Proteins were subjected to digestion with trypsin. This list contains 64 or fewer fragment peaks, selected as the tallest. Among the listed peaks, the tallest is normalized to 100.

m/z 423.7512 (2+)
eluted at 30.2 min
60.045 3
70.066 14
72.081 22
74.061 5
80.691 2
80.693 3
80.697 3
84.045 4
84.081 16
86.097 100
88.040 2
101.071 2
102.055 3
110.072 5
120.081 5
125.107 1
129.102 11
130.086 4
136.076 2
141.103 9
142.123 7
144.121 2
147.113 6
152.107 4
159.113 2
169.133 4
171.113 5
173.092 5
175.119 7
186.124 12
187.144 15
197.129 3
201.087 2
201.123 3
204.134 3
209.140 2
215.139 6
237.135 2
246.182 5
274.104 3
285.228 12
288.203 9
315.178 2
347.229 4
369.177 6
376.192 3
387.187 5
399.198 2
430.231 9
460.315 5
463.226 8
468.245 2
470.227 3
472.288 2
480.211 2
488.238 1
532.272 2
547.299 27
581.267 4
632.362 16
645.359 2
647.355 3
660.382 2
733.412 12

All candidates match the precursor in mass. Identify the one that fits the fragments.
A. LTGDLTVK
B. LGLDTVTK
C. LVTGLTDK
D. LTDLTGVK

Option A: LTGDLTVK. Number of matched b and y ions: 8 for A, 4 for B, 2 for C and 5 for D.

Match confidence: confident
Explained peaks:
- 72.081: Imm-V
- 74.061: Imm-T
- 84.081: Imm-K-NH3
- 86.097: Imm-L/I
- 88.040: Imm-D
- 129.102: y1-H2O
- 130.086: y1-NH3
- 147.113: y1
- 187.144: a2
- 197.129: b2-H2O
- 201.123: internal TV
- 215.139: b2
- 246.182: y2
- 274.104: internal TGD
- 347.229: y3
- 369.177: b4-H2O
- 387.187: b4
- 460.315: y4
- 632.362: y6
- 733.412: y7